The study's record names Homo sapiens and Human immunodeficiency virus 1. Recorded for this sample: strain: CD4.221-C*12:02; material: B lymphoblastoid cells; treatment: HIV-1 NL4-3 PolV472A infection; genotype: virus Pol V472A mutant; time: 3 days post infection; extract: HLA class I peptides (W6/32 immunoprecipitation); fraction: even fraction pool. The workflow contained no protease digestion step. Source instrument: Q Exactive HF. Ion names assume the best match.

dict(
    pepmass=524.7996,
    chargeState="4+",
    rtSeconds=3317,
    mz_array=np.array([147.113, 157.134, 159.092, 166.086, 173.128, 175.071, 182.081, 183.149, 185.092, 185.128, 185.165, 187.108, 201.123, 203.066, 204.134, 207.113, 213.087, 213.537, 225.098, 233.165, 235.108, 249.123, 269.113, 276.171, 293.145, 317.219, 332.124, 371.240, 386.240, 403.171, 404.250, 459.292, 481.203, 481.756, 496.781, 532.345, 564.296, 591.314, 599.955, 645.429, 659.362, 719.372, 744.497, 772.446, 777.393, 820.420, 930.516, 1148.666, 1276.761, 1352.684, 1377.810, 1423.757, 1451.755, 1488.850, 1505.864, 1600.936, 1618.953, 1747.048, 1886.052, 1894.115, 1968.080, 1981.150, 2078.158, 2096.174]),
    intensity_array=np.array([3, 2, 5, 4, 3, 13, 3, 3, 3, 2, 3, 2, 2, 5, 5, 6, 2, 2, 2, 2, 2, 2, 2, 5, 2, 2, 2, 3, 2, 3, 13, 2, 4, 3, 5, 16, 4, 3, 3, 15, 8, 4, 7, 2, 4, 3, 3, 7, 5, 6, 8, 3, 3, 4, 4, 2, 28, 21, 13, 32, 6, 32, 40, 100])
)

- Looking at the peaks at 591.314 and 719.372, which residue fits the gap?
  Difference 128.058, in line with glutamine (Q) (residue mass 128.059).

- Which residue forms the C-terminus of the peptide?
  K = lysine.

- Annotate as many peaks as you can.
  147.113 -> y1, 204.134 -> y2, 317.219 -> y3, 404.250 -> y4, 532.345 -> y5, 645.429 -> y6, 744.497 -> y7, 1148.666 -> y10, 1276.761 -> y11, 1377.810 -> y12, 1505.864 -> y13, 1618.953 -> y14, 1747.048 -> y15, 1894.115 -> y16, 1981.150 -> y17, 203.066 -> b2, 591.314 -> b5, 719.372 -> b6, 820.420 -> b7, 1352.684 -> b11, 1451.755 -> b12, 187.108 -> y2-17, 386.240 -> y4-18, 1488.850 -> y13-17, 1600.936 -> y14-18, 332.124 -> b3-18, 175.071 -> a2, 1423.757 -> a12, 2096.174 -> parent, 173.128 -> int. SL-28, 201.123 -> int. SL, 207.113 -> int. SF-28, 235.108 -> int. SF, 276.171 -> int. FK

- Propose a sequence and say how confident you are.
  DSFKLQTKEFQVLKSLGK (confidence 0.99)